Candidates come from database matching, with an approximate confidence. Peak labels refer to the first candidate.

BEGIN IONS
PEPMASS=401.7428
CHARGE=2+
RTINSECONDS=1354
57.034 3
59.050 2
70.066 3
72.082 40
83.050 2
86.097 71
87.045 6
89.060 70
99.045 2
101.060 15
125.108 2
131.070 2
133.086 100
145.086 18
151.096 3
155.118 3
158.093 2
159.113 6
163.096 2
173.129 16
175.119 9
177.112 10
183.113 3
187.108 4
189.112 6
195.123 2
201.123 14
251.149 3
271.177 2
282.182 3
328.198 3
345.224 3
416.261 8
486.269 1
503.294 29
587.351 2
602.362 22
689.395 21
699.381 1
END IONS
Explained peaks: y1 175.119; y3 345.224; y4 416.261; y5 503.294; y6 602.362; y7 689.395; b2 201.123; y1-NH3 158.093; y2-NH3 271.177; y3-NH3 328.198; y5-NH3 486.269; b2-H2O 183.113; b3-H2O 282.182; a2 173.129; int SV-CO 159.113; int SV 187.108; immonium V 72.082; immonium L/I 86.097
Plausible peptides: {"LSVSAGLR": "firm, 99%"}
Monoisotopic mass: 801.4709 Da
Explained intensity: 50%
Bond coverage: 6 of 7
From protein: TonB-dependent receptor (MXAN_0518, Q1DEY6)
Species: Myxococcus xanthus
Residues whose order the peaks leave open: G6-L7

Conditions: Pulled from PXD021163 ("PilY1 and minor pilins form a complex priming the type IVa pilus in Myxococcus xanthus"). The sample derives from Myxococcus xanthus DK 1622. Conditions of this sample: strain: DK1622 derivative. For digestion, trypsin was used. For these measurements the instrument was Q Exactive.